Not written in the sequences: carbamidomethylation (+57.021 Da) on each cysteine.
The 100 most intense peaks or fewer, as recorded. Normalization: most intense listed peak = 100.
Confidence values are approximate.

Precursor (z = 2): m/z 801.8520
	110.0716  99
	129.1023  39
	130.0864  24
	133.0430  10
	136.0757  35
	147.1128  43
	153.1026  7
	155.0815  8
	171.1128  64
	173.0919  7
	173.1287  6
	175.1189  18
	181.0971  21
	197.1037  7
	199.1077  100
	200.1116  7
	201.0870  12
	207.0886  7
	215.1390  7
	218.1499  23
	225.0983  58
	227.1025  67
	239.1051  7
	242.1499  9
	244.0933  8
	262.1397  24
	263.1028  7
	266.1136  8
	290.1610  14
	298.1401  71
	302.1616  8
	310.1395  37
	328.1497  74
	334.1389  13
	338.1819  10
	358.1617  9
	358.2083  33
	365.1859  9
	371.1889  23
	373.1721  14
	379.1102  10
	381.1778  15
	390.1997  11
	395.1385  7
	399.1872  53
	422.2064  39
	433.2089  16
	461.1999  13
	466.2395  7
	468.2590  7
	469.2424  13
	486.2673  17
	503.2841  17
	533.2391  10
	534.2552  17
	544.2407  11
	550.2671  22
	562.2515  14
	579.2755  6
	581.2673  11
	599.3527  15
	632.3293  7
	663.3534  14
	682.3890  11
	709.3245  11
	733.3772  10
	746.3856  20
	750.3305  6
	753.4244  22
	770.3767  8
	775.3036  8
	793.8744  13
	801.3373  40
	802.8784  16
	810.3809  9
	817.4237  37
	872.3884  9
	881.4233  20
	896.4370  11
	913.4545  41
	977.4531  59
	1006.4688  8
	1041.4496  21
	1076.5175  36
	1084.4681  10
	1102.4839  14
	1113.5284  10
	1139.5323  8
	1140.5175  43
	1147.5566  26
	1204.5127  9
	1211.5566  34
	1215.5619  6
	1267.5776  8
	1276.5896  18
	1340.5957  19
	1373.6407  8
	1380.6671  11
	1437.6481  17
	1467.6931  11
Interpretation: TPEAYCAM(ox)IQGM(ox)AK
Assignment confidence: 0.99
Modifications: oxidation on M8 and oxidation on M12; Chemical formula: C66H107N17O23S3; Monoisotopic mass: 1601.6888 Da; Intensity explained: 55%; Measured neutral mass: 1601.689 Da; Order not fixed by the main ion series: T1-P2
What each peak is:
  129.1023 y1-H2O
  130.0864 y1-NH3
  133.0430 imm. C(cam)
  136.0757 imm. Y
  147.1128 y1
  171.1128 a2
  181.0971 b2-H2O
  199.1077 b2
  200.1116 b2 M+1
  218.1499 y2
  298.1401 internal PEA
  310.1395 b3-H2O
  328.1497 b3
  358.2083 y4-CH4SO
  365.1859 y3
  379.1102 internal CAM(ox)
  381.1778 b4-H2O
  395.1385 internal AYC
  399.1872 b4
  422.2064 y4
  461.1999 internal PEAY
  486.2673 y5-CH4SO
  533.2391 y5-NH3
  534.2552 a5
  544.2407 b5-H2O
  550.2671 y5
  562.2515 b5
  599.3527 y6-CH4SO
  663.3534 y6
  746.3856 y7-CH4SO
  775.3036 b7-H2O
  810.3809 y7
  817.4237 y8-CH4SO
  881.4233 y8
  977.4531 y9-CH4SO
  1041.4496 y9
  1140.5175 y10-CH4SO
  1204.5127 y10
  1211.5566 y11-CH4SO
  1340.5957 y12-CH4SO
  1437.6481 y13-CH4SO

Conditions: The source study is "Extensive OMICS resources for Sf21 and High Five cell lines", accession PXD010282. The study's record names Spodoptera frugiperda and Trichoplusia ni. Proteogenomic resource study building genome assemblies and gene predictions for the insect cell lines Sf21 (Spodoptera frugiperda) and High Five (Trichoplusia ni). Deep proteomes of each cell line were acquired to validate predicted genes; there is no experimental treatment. Conditions of this sample: strain: Sf21; material: cells; extract: tryptic peptides, high pH reversed-phase prefractionated; method: MaxQuant Andromeda peak list, HCD FTMS. Digestion enzyme: trypsin. Fragment peaks have been charge-reduced to 1+ wherever their charge could be determined.